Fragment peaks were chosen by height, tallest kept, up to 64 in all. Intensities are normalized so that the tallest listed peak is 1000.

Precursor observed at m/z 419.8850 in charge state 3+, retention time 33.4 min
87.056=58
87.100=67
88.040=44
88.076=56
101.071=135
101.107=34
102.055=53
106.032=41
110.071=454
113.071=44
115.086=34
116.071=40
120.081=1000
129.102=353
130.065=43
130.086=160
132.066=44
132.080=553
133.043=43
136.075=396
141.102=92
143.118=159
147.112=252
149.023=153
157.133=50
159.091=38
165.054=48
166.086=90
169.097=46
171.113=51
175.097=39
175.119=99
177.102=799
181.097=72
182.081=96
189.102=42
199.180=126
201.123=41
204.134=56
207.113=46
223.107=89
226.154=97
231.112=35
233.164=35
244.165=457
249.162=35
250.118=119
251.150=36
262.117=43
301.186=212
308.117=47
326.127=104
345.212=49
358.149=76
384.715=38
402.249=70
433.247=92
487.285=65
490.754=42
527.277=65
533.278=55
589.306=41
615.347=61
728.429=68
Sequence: (cam)-FGMHLQAATPK
Estimated confidence: 85%
Modifications: carbamidomethylation on the N-terminus | Molecular formula: C56H88N16O15S | Precursor mass error: -0.3 ppm | Precursor neutral mass: 1256.633 Da | Order not shown by the fragments: none
Fragment assignments:
147.112  y1
244.165  y2
345.212  y3
487.285  y5
615.347  y6
728.429  y7
433.247  y8^2
527.277  y10^2
262.117  b2
129.102  y1-H2O
130.086  y1-NH3
226.154  y2-H2O
177.102  a1
251.150  HL internal
326.127  GMH internal
101.071  Imm-Q
101.107  Imm-K
110.071  Imm-H
120.081  Imm-F

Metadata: Experimental condition: material: liver. Proteins were subjected to digestion with trypsin. Fragmentation used: HCD.